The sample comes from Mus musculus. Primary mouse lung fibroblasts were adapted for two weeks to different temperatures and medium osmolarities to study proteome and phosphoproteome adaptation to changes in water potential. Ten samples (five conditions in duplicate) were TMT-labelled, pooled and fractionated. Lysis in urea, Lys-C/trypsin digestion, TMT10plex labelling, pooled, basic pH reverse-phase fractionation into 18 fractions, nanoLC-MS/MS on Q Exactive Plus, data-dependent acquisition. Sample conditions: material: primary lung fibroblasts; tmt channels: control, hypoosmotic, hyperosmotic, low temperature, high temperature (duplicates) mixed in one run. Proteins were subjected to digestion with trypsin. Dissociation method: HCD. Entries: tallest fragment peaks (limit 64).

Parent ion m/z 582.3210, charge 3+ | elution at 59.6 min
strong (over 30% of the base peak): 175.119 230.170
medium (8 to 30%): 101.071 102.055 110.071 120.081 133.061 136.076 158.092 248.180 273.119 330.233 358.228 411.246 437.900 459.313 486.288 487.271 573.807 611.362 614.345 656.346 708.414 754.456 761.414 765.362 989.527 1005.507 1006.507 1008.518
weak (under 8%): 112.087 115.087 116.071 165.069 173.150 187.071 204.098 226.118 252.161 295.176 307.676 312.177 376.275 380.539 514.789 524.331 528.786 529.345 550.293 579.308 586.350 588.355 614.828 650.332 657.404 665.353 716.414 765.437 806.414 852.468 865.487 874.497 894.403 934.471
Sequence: TK[TMT6plex]EAGM[Oxidation]QPQLQIR
Confidence: 99%
Other possibilities: none found
PTMs: a TMT 6/10/11-plex tag on K2 and oxidation on M6 | Theoretical neutral mass: 1743.9504 Da | Share of listed intensity explained: 37% | Cleavages seen: 8 of 12 | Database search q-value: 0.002 | From protein: Hypoxia up-regulated protein 1 (Hyou1, Q9JKR6) | Protein positions: 250-262 | Order not fixed by the main ion series: T1-K2, A4-G5, M6-Q7, Q11-I12
Ions assigned: imm(Q) 101.071, imm(E) 102.055, imm(R-NH3) 112.087, y_1-NH3 158.092, y_1 175.119, whole tag 230.170, b_2 459.313, y_4 529.345, y_10²⁺ 579.308, b_3 588.355, b_10-H2O²⁺ 656.346, y_5 657.404, b_10²⁺ 665.353, b_5 716.414, y_6 754.456, y_7-NH3 865.487